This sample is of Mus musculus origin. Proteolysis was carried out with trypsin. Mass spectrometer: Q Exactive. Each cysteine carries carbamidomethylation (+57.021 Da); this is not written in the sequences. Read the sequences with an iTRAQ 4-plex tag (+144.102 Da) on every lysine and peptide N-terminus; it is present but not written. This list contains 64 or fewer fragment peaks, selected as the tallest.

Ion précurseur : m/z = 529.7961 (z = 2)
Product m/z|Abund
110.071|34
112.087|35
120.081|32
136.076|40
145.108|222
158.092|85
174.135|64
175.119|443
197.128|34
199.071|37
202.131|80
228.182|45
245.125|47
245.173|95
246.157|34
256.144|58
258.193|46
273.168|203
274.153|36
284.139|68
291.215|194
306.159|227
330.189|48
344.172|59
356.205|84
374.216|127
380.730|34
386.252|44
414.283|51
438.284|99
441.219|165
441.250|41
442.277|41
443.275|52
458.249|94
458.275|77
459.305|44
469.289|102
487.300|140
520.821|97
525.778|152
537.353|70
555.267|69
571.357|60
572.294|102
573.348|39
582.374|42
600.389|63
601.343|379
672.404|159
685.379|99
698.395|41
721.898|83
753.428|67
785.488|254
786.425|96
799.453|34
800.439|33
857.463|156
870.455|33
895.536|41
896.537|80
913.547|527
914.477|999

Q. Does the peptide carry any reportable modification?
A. No, none.

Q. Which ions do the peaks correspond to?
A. {"112.087": "Imm-R-NH3", "145.108": "intact tag", "158.092": "y1-NH3", "174.135": "a1", "175.119": "y1", "202.131": "b1", "245.173": "a2", "273.168": "b2", "344.172": "y2-NH3", "356.205": "b3-H2O", "374.216": "b3", "458.249": "y3", "459.305": "a4", "469.289": "b4-H2O", "487.300": "b4", "555.267": "y4-NH3", "572.294": "y4", "573.348": "a5", "601.343": "b5", "685.379": "y5", "698.395": "b6", "786.425": "y6", "857.463": "y7"}

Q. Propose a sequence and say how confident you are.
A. GATLNPWR, probability 99%

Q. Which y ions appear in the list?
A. y1, y3, y4, y5, y6 and y7.

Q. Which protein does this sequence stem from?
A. NLR family member X1 (Nlrx1, Q3TL44), residues 945 to 952.

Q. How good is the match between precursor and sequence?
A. Compared with the calculated m/z (529.7968), the error amounts to -1.3 ppm.

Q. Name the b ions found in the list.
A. b1, b2, b3, b4, b5 and b6.